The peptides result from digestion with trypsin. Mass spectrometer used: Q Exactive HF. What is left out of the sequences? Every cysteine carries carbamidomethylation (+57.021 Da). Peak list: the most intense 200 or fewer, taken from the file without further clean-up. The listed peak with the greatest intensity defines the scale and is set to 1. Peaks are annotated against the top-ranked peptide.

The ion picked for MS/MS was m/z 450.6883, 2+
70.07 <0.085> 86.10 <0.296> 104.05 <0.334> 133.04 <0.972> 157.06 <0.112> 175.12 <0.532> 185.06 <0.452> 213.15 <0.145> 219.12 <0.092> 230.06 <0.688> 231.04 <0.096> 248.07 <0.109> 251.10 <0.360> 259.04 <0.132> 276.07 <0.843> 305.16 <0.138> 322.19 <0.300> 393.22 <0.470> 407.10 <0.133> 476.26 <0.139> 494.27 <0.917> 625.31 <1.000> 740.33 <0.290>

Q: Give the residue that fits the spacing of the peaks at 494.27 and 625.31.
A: Difference 131.04, in line with methionine (M) (residue mass 131.04).

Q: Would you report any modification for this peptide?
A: None to report.

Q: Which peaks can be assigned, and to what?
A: y1 +R at 175.12, y2 +F at 322.19, y3 +A at 393.22, y4 +T at 494.27, y5 +M at 625.31, y6 +D at 740.33, b2 +CD at 276.07, b3 +M at 407.10, y2-NH3 at 305.16, y4-H2O at 476.26, a1 at 133.04, a2 at 248.07, immonium M at 104.05

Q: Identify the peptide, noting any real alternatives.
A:
- CDMTAFR (0.99)

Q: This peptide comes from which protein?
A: DUF6421 family protein (NMQ05_14960, A0ACD4B4T4, Microbacterium maritypicum), residues 287 to 293 (not unique: other genes encoding it, 3).

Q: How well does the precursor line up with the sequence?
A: That is an error of -1.0 ppm, since the calculated m/z is 450.6888.

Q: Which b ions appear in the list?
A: b2 and b3.

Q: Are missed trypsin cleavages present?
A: Zero.